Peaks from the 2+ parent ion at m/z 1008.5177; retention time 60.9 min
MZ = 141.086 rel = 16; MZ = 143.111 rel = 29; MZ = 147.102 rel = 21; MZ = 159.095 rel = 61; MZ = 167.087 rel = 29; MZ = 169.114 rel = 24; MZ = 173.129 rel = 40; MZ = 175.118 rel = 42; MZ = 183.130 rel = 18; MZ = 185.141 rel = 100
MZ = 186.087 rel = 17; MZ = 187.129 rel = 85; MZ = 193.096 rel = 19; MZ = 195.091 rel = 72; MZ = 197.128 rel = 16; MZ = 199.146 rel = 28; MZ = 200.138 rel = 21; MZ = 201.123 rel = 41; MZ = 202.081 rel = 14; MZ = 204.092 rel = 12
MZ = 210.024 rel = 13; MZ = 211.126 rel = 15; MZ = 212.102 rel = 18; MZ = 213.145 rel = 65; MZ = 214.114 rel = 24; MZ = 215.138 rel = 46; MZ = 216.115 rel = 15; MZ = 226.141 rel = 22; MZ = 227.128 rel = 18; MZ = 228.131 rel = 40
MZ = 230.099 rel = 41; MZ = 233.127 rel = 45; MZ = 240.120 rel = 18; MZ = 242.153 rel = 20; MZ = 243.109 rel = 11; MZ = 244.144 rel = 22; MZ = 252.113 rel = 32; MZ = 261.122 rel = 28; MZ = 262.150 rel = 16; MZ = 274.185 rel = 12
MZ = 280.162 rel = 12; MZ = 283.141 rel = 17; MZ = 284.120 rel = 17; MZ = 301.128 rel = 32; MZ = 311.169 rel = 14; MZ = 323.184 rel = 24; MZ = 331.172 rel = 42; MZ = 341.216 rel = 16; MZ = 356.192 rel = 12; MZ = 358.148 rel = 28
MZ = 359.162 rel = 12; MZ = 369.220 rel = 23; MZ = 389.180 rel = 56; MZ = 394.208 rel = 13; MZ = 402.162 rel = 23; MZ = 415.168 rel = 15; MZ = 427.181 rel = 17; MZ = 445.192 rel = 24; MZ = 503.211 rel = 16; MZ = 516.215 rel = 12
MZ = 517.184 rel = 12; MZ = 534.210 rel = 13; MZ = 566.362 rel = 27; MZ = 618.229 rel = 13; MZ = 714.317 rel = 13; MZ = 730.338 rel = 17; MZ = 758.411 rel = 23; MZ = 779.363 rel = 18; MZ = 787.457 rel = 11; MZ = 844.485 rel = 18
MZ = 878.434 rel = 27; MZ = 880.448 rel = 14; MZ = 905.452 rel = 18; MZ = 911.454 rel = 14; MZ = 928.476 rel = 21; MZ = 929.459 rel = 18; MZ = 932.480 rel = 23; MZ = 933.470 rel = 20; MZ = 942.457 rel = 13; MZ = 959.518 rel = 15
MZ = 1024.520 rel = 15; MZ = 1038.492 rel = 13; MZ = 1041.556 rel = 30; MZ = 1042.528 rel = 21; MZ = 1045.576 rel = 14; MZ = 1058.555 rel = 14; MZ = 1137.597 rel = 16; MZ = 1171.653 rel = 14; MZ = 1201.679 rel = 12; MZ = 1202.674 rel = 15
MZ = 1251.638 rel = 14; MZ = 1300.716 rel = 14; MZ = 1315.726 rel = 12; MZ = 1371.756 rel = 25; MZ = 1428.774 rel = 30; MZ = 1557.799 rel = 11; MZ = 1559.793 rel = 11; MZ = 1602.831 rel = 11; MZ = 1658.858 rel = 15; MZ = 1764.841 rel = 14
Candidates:
1) GHYTEGAELVDSVLD[Carbamidomethyl]VVR	30%
2) GHYTEGAELVD[Carbamidomethyl]SVLDVVR	10%
Too few site-determining ions to place the modification firmly.
Matched peaks under the best match:
y1 175.118
y2 274.185
y7 844.485
y8 959.518
y10 1171.653
y11 1300.716
y12 1371.756
y13 1428.774
y14 1557.799
y15 1658.858
y16^2 911.454
b2 195.091
b3 358.148
y9-NH3 1041.556

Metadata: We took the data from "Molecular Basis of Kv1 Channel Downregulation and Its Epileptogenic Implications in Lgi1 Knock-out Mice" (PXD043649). The biological material was derived from Mus musculus. The study asks why Kv1 potassium channels are downregulated in Lgi1 knock-out mice, a model of autosomal dominant lateral temporal lobe epilepsy. Kv1.2 complexes were immunoprecipitated from brains or hippocampi of wild type and Lgi1 knock-out juvenile mice in triplicate and analysed by mass spectrometry to compare the Kv1 interactome. Experimental condition: extract: anti-Kv1.2 immunoprecipitate (CHAPS-solubilised). The proteins were cleaved with trypsin. Instrument for these spectra: Q Exactive.